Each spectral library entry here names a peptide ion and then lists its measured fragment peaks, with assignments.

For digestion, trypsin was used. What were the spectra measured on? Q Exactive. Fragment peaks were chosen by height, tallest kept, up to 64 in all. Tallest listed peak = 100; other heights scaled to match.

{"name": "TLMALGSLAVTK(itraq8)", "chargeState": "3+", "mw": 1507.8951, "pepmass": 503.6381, "masses": [101.071,104.053,129.103,130.069,130.086,139.086,142.122,143.101,143.118,145.109,147.110,149.116,153.107,157.133,169.134,171.113,173.128,175.090,185.128,187.127,187.144,201.123,201.183,203.085,203.183,205.190,215.121,215.139,219.191,221.194,223.200,233.131,240.134,242.150,258.145,276.683,305.207,311.171,316.168,328.170,328.222,329.181,346.178,352.732,373.189,399.206,414.270,417.216,442.210,451.314,530.297,543.259,552.361,555.290,651.434,656.342,674.357,722.461], "heights": [15,13,4,2,2,3,2,8,14,7,2,3,2,5,3,4,9,5,9,4,100,4,21,9,12,9,3,35,18,9,2,2,4,3,4,11,9,4,10,3,3,8,14,3,4,3,3,9,4,54,4,4,76,3,18,8,4,12], "ion": ["","imm(M)","","","","","","","LG-CO internal","","","","","AL-CO internal","","LG internal","SL-CO internal","MA-CO internal","AL internal","","a2","SL internal","","MA internal","","","","b2","","","","","LGS-H2O internal","ALG internal","LGS internal","y2^2","","","LMA internal","b3-H2O","","ALGS internal","b3","y4-H2O^2","MALG internal","b4-H2O","","b4","","y1","b5","","y2","","y3","b7-H2O","b7","y4"]}
Est. probability: 99%